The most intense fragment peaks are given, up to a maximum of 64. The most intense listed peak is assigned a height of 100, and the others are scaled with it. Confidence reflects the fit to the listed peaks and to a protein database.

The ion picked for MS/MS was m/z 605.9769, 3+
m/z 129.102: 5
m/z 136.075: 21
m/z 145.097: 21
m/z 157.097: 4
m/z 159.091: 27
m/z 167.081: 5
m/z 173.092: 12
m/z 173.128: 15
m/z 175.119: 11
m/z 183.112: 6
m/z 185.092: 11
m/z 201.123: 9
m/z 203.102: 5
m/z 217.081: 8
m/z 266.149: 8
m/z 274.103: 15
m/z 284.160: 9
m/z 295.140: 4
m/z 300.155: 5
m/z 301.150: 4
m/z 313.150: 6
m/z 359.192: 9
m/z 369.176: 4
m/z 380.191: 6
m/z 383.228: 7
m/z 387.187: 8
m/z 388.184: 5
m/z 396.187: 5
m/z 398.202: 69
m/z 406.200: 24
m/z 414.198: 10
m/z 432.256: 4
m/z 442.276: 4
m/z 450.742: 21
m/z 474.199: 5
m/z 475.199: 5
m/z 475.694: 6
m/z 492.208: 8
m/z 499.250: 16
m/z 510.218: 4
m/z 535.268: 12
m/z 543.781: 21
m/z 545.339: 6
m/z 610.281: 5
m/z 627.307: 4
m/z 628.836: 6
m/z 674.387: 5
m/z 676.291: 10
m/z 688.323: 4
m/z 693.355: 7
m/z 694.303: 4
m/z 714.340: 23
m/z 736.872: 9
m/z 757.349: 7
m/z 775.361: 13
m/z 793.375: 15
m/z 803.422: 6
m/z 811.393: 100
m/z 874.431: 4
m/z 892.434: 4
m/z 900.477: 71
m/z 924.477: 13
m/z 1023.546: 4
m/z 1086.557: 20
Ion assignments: [(301.150, "y3 +D[-18.0106]GK"), (398.202, "y4 +P"), (499.250, "y5 +T"), (627.307, "y6 +Q"), (714.340, "y7 +S"), (811.393, "y8 +P"), (406.200, "y8++"), (924.477, "y9 +L"), (1023.546, "y10 +V"), (173.092, "b2 +TA"), (510.218, "b5 +YSS"), (694.303, "b7 +PS"), (793.375, "b8 +V"), (892.434, "b9 +V"), (129.102, "y1-H2O"), (380.191, "y4-H2O"), (610.281, "y6-NH3"), (492.208, "b5-H2O"), (676.291, "b7-H2O"), (775.361, "b8-H2O"), (874.431, "b9-H2O"), (145.097, "a2"), (157.097, "SP-CO internal"), (167.081, "SP-H2O internal"), (185.092, "SP internal"), (266.149, "PSV-H2O internal"), (284.160, "PSV internal"), (295.140, "PSQ-H2O internal"), (313.150, "PSQ internal"), (383.228, "PSVV internal"), (414.198, "PSQT internal"), (136.075, "immonium Y")]
Ranking:
1. TAYSSPSVVLPSQTPD[-18.0106]GK (confidence 85%)
2. something else (confidence 15%)
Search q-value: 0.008; Protein: Dolichyl-diphosphooligosaccharide--protein glycosyltransferase subunit STT3 (STT3, P39007); Location: 472-489; Taxon: Saccharomyces cerevisiae; Stretches of unproven order: T1-A2, Y3-S5, P6-S7, D16-K18

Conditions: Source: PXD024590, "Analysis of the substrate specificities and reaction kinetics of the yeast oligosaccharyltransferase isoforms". Species sampled: Saccharomyces cerevisiae. Proteolysis: trypsin. MS/MS on Q Exactive, fragmentation by HCD.